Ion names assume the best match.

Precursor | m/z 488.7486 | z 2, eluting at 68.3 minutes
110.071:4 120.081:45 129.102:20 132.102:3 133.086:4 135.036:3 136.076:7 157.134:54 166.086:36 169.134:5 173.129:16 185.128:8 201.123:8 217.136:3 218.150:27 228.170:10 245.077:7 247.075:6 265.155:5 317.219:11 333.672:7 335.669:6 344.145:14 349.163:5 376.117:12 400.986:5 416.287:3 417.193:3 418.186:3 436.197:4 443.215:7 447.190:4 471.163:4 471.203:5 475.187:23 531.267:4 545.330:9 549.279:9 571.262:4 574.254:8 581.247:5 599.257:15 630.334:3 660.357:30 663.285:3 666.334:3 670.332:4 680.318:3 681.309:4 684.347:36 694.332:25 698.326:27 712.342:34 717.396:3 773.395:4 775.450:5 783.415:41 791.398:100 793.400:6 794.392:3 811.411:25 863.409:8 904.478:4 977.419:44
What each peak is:
110.071 → immonium H
120.081 → immonium F
136.076 → immonium Y
166.086 → y1
265.155 → y2
349.163 → int. PNH
436.197 → int. PNHS
531.267 → b5-H2O
549.279 → b5
599.257 → int. PNHSY
684.347 → a6
694.332 → b6-H2O
698.326 → int. PNHSYV
712.342 → b6
783.415 → a7
793.400 → b7-H2O
794.392 → b7-NH3
811.411 → b7
863.409 → y7
Sequence: LPNHSYVF
Probability correct: 0.95
Chemical formula: C47H65N11O12; Precursor mass error: +1.3 ppm; Share of listed intensity explained: 40%; Bond coverage: 4 of 7; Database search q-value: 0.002; Source protein: Integrin beta-4 (ITGB4, P16144); Observed mass: 975.483 Da; Residues the ladder does not order: P2-S5
Probable co-eluting peptide: ALMDEVVKA (2+), giving b2 185.128, y2 218.150, y3 317.219, y4 416.287, y5 545.330, y6 660.357, y7 791.398, y8 904.478

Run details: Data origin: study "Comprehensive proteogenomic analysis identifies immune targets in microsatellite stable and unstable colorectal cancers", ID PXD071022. Organism(s): Homo sapiens. Sample conditions: material: primary tumor tissue (rectum); clinical group: rectum adenocarcinoma; extract: HLA class I peptides (W6/32 immunoprecipitation). Which protease was used? None; the peptides were measured undigested. The data come from Orbitrap Ascend.